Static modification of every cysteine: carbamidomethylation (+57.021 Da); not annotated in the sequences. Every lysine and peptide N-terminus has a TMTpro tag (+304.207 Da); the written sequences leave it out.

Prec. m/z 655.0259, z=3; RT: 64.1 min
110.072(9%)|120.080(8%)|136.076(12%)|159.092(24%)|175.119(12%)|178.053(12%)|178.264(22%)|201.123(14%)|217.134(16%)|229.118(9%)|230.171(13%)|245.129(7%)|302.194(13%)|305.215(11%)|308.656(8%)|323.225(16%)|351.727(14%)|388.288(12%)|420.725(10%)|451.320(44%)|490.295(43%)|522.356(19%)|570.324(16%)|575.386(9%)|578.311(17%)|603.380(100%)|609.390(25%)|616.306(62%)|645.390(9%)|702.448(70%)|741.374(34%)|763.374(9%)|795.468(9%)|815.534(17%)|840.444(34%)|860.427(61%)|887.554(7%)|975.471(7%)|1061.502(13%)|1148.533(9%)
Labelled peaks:
* 175.119 = y1 +R
* 616.306 = y6
* 308.656 = y6++
* 763.374 = y7 +F
* 860.427 = y8 +P
* 1061.502 = y10 +SN
* 1148.533 = y11 +S
* 490.295 = b2 +GQ
* 603.380 = b3 +L
* 702.448 = b4 +V
* 815.534 = b5 +L
* 575.386 = a3
* 201.123 = internal LS
* 217.134 = internal PF-CO
* 245.129 = internal PF
* 120.080 = imm. F
* 305.215 = tag ion
Rank 1: GQLVLSSNPFPGASER (confidence 0.99)
Mods: only the fixed ones; Formula: C80[13C]7H140N22[15N]2O27; Monoisotopic mass: 1962.0495 Da; Bond coverage: 9 of 15; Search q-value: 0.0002; Source protein: m7GpppN-mRNA hydrolase NUDT17 (Nudt17, Q9CWD3); Neutral mass: 1962.056 Da; Order taken from the database: G1-Q2, S7-N8, P11-E15
Another precursor seems to contribute: SADYVVTGAWSAK [z=3] - y1 451.320, y2 522.356, b3 578.311, y3 609.390, b4 741.374, y4 795.468, b5 840.444

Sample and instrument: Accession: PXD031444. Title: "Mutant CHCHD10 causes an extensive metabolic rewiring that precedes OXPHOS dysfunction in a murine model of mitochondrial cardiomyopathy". Source organism: Mus musculus. Digest: trypsin. Instrument used: Orbitrap Fusion Lumos. Fragmentation used: HCD.